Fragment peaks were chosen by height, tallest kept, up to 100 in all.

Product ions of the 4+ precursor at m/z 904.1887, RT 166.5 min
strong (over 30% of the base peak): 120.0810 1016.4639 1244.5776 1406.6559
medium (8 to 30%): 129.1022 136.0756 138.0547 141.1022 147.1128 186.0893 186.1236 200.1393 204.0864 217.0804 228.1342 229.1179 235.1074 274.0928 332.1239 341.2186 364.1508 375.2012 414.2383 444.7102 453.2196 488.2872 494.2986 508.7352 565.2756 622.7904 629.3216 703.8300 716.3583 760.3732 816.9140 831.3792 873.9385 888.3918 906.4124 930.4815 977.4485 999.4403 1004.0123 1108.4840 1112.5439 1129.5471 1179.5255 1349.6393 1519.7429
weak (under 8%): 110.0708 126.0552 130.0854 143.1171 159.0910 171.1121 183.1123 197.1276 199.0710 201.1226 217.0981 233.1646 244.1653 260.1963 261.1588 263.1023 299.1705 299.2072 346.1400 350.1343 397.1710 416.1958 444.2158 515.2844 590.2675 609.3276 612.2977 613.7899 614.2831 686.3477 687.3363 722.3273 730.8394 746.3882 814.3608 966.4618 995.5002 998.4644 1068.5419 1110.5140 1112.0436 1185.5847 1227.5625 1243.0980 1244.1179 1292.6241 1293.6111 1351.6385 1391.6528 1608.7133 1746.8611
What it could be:
1) [+57.0215]-KLDTNSDGQLDFSEFLNLIGGLAMAC[+57.0215]HDSFLK (low)
2) K[+57.0215]LDTNSDGQLDFSEFLNLIGGLAMAC[+57.0215]HDSFLK (very low)
Positional isomers that this scan does not fully resolve.
From protein: Protein S100-A11 (S100A11, P31949)
Residues: 66-97
Taxon: Homo sapiens
Peaks accounted for for the leading candidate:
110.0708: imm. H
120.0810: imm. F
129.1022: y1-H2O
130.0854: y1-NH3
141.1022: b2-H2O²⁺
143.1171: int(IG-CO)
147.1128: y1
171.1121: int(IG)
186.0893: int(GQ)
186.1236: b1
199.0710: int(DT-H2O)
200.1393: int(LN-CO)
201.1226: int(LD-CO)
217.0804: int(DT)
217.0981: int(FS-H2O)
228.1342: int(LN)
229.1179: int(LD)
233.1646: int(FL-CO)
235.1074: int(FS)
260.1963: y2
261.1588: int(FL)
263.1023: int(DF)
299.1705: int(GQL)
299.2072: b2
332.1239: int(DFS-H2O)
341.2186: int(LNL)
346.1400: int(FSE-H2O)
350.1343: int(DFS)
364.1508: int(FSE)
375.2012: int(FLN)
414.2383: b3
416.1958: b7²⁺
444.7102: b8²⁺
488.2872: int(FLNL)
494.2986: y4
508.7352: b9²⁺
515.2844: b4
565.2756: b10²⁺
590.2675: y10²⁺
609.3276: y5
612.2977: b5-NH3
613.7899: b11-H2O²⁺
614.2831: b11-NH3²⁺
622.7904: b11²⁺
629.3216: b5
703.8300: y13²⁺
716.3583: b6
730.8394: b13-H2O²⁺
746.3882: y6
760.3732: y14²⁺
814.3608: b7-NH3
816.9140: y15²⁺
831.3792: b7
873.9385: y16²⁺
906.4124: y7
930.4815: y17²⁺
977.4485: y8
995.5002: y18-NH3²⁺
998.4644: b9-H2O
999.4403: b9-NH3
1004.0123: y18²⁺
1016.4639: b9
1068.5419: y19²⁺
1108.4840: y9
1112.0436: y20²⁺
1112.5439: y20²⁺ 13C
1129.5471: b10
1179.5255: y10
1185.5847: y21²⁺
1227.5625: b11-NH3
1243.0980: y22²⁺
1244.5776: b11
1292.6241: y11
1349.6393: y12
1391.6528: b12
1406.6559: y13
1519.7429: y14
1746.8611: y16

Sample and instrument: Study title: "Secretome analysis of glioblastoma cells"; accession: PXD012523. The origin of the sample is Homo sapiens. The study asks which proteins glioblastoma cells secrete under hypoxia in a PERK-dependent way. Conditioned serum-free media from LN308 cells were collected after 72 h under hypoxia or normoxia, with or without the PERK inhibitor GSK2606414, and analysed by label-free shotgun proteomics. Sample details: strain: LN308 glioblastoma cell line; material: conditioned medium (secretome); medium: serum-free DMEM; extract: ethanol-precipitated proteins, tryptic digest. Cleavage enzyme: trypsin. Instrument and fragmentation method: Q Exactive, HCD.